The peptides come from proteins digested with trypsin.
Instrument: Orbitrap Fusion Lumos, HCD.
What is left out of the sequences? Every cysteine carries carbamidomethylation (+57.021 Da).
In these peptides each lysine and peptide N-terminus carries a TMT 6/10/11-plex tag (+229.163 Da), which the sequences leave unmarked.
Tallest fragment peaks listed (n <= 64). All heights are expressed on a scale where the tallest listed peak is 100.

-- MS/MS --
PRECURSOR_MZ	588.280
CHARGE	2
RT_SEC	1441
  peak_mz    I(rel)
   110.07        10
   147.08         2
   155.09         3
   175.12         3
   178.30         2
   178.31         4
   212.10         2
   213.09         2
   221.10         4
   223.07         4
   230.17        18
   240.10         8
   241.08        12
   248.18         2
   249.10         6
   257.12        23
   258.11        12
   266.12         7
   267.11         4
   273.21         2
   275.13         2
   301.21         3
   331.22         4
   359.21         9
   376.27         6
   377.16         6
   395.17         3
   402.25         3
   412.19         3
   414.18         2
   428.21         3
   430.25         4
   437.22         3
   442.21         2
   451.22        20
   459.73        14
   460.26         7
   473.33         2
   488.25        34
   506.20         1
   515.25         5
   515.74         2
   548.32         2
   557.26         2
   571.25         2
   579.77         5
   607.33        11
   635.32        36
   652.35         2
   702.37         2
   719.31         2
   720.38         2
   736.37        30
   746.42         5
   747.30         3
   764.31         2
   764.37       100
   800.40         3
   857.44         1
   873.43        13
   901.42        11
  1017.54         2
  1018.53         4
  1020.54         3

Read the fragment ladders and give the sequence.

Precursor at m/z 588.280 and 2+, hence neutral mass 1174.545 Da.

y ladder as read from the C-terminus, with water plus a proton (19.018) as the base:
y1 147.08: +128.06 = Q
y2 275.13: +128.05 = Q
y3 412.19: +137.06 = H
What remains between the final y ion and the whole peptide (MH+)? 763.36 = a gap of unknown composition

b series, reading in from the N-terminus, initial value a proton (1.007):
b1 359.21: +358.20 = E with the terminal +229.16
b2 488.25: +129.04 = E
b3 635.32: +147.07 = F
b4 764.37: +129.05 = E
b5 901.42: +137.05 = H
From: last b ion; to: whole peptide (MH+ - H2O); difference: 256.12 = possibly Q + Q

Record: peptide EEFEHQQ, matched; mass 1174.546 Da, calculated.

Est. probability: 98%
Fragment annotation: b4 = 764.37, b3 = 635.32, b2 = 488.25, a4 = 736.37, y2-18 = 257.12, b5^2+ = 451.22, cleaved tag = 230.17, a5 = 873.43, y2-17 = 258.11, b5 = 901.42, a3 = 607.33, immonium H = 110.07, b1 = 359.21, a2 = 460.26, internal HQ = 266.12, internal EH-18 = 249.10, b6^2+ = 515.25, parent-17^2+ = 579.77, a1 = 331.22, internal EH = 267.11, y3 = 412.19, y3-17 = 395.17, b5-18^2+ = 442.21, y1 = 147.08, internal FEH = 414.18, y2 = 275.13